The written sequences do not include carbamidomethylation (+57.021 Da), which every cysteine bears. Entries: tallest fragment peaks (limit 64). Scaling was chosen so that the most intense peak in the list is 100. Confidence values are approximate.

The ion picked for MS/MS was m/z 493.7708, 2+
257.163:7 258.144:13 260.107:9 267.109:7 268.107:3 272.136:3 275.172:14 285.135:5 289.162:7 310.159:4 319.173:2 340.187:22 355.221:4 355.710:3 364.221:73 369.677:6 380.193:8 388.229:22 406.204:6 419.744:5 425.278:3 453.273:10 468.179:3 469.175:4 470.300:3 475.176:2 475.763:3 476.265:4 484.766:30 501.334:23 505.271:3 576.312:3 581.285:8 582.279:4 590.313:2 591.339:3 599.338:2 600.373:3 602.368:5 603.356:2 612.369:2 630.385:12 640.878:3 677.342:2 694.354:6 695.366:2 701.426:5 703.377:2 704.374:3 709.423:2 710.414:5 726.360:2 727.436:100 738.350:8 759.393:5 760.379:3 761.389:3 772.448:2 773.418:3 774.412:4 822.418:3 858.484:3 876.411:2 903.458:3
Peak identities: 275.172 [y2 +QK], 630.385 [y5 +ELL], 727.436 [y6 +P], 364.221 [y6^2+], 858.484 [y7 +M], 260.107 [b2 +QM], 257.163 [y2-H2O], 258.144 [y2-NH3], 612.369 [y5-H2O], 709.423 [y6-H2O], 710.414 [y6-NH3], 355.710 [y6-NH3^2+], 469.175 [b4-NH3], 694.354 [b6-H2O], 822.418 [b7-H2O], 484.766 [prec-H2O^2+], 340.187 [int PEL], 453.273 [int PELL]
Interpretation: QMPELLQK 99%
PTMs: none | Molecular formula: C43H75N11O13S | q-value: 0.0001 | Organism: Myxococcus xanthus
Another precursor seems to contribute: AEVKFEGDTLVNR (3+, m/z 493.26): 289.162 [y2], 388.229 [y3], 761.389 [b7], 774.412 [y7], 876.411 [b8], 903.458 [y8]

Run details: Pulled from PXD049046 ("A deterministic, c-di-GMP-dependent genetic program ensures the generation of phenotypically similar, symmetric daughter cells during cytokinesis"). The sample was taken from Myxococcus xanthus. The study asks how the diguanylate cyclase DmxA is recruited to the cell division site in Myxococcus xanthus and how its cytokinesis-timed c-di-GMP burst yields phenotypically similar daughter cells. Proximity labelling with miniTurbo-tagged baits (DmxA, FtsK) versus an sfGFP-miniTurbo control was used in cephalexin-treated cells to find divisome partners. Sample details: material: cells; treatment: biotin 100 µM and cephalexin 35 µg/ml; time: 4 h; medium: 1% CTT liquid medium; extract: streptavidin enrichment of biotinylated proteins, on-bead tryptic digest. The digestion used trypsin. Which instrument and fragmentation? Orbitrap Exploris 480 and HCD.